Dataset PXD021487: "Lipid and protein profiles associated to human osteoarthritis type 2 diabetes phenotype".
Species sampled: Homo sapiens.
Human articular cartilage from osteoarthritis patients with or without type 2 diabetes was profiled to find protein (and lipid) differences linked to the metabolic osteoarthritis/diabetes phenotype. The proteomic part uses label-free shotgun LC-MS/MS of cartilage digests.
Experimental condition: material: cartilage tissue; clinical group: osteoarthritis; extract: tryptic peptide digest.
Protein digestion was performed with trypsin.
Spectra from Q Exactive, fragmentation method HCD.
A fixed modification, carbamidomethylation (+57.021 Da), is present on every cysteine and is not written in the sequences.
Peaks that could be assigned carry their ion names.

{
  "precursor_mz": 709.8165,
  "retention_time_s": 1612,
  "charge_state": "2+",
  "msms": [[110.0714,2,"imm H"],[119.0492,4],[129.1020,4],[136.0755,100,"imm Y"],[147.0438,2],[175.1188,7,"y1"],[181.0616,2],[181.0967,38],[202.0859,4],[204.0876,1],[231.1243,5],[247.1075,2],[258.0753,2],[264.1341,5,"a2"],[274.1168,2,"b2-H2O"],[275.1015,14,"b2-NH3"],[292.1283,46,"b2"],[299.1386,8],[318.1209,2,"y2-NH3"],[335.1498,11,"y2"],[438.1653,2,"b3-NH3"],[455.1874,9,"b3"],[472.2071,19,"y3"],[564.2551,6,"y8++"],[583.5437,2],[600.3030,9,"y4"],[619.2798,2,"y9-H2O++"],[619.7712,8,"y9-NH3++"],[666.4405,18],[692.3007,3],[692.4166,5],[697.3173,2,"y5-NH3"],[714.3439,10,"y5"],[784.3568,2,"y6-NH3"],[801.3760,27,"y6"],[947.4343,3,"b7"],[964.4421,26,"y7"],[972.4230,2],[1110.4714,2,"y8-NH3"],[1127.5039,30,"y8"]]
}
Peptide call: YQYYSNKHCR
Posterior probability: 0.99
Other possibilities: none found
Modifications: only the fixed ones
Chemical formula: C62H87N19O18S
Calculated monoisotopic mass: 1417.6197 Da
Precursor mass error: -0.9 ppm
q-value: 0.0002
From protein: Phospholipase A2, membrane associated (PLA2G2A, P14555)
Measured neutral mass: 1417.618 Da